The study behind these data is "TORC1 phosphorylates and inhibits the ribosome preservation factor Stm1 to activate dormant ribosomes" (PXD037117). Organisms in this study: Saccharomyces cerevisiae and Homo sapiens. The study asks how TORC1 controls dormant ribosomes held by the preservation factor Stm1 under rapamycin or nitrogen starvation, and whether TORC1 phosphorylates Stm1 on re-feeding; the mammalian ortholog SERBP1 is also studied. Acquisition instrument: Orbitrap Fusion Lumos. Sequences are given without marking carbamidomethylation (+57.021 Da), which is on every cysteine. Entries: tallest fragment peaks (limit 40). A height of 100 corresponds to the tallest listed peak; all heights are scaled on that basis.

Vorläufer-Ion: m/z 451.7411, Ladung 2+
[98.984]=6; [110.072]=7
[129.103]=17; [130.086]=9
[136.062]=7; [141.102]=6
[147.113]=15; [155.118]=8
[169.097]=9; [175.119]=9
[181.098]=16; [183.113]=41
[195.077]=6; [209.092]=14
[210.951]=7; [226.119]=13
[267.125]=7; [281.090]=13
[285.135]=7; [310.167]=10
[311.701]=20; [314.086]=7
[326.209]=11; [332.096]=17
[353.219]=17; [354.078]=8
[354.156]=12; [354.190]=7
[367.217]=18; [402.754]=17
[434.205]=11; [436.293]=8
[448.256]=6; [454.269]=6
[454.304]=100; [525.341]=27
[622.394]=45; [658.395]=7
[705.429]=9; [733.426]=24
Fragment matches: 129.103 (y(1)-H2O), 130.086 (y(1)-NH3), 147.113 (y(1)), 183.113 (b(2)-H3PO4), 281.090 (b(2)), 311.701 (y(5)^2), 353.219 (y(6)-H3PO4^2), 402.754 (precursor-H3PO4^2), 622.394 (y(5)), 658.395 (b(6)-H3PO4), 705.429 (y(6)-H3PO4)
First choice: VT(+79.97)KTFVK
Probability correct: 0.98
Other candidates: nothing close
Chemical formula: C39H68N9O13P
Calculated monoisotopic mass: 901.4674 Da
Error: +0.3 ppm
Matched intensity: 35%